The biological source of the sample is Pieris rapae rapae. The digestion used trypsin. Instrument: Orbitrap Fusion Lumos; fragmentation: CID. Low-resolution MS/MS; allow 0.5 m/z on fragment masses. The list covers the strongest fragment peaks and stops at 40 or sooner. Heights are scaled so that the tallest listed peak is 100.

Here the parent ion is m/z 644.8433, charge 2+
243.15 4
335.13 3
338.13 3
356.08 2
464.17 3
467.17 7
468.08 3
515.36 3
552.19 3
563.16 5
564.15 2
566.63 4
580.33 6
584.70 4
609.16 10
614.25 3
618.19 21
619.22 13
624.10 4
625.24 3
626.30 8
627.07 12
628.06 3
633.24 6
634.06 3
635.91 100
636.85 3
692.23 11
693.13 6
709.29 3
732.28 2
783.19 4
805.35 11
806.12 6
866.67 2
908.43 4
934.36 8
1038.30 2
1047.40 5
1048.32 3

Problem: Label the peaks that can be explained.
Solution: 335.13 (y3 +GMK); 464.17 (y4 +E); 563.16 (y5 +V); 692.23 (y6 +E); 805.35 (y7 +I); 934.36 (y8 +E); 1047.40 (y9 +L); 338.13 (b3-NH3); 467.17 (b4-NH3); 580.33 (b5-NH3); 709.29 (b6-NH3); 635.91 (parent-H2O^2); 468.08 (b4-NH3 M+1); 693.13 (y6 M+1); 1048.32 (y9 M+1)

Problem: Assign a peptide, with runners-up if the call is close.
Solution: QLLEIEVEGMK
Certainty: 0.99

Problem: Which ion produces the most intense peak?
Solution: m/z 635.91 is labelled parent-H2O^2, which refers to the whole peptide after loss of water.